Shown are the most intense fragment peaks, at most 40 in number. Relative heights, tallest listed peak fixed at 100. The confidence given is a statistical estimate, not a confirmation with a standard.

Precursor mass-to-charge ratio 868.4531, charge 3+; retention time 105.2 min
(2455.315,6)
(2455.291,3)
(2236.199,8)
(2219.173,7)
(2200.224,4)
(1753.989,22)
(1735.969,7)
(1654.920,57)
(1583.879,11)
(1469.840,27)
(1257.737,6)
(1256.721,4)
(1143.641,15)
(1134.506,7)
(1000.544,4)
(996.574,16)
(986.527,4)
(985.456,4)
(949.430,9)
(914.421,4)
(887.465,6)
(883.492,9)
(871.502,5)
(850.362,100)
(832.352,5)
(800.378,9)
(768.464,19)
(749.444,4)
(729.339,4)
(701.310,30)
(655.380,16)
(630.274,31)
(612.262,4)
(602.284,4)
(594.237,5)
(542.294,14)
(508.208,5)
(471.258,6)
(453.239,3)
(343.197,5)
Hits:
* SAIAQALLDLFLNVNAVPASSTGEAM (confidence 99%)
Molecular formula: C114H187N29O38S
Calculated mass: 2602.3313 Da
Precursor mass error: +2.4 ppm
Bonds covered: 14 of 25
Protein: Uncharacterized protein (A0A6M4B9K2)
Observed mass: 2602.337 Da
Residues whose order the peaks leave open: S1-A4, N13-V14, P18-S21, T22-M26
Ions assigned:
850.36 y9
1654.92 b16
1469.84 b14
1753.99 b17
768.46 b8
655.38 b7
996.57 b10
1143.64 b11
542.29 b6
1583.88 b15
883.49 b9
949.43 y10
2236.20 b23-H2O
1735.97 b17-H2O
1134.51 y12
471.26 b5
832.35 y9-H2O
343.20 b4
508.21 y5
1256.72 b12

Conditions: Proteolysis was carried out with trypsin. Which instrument? timsTOF HT.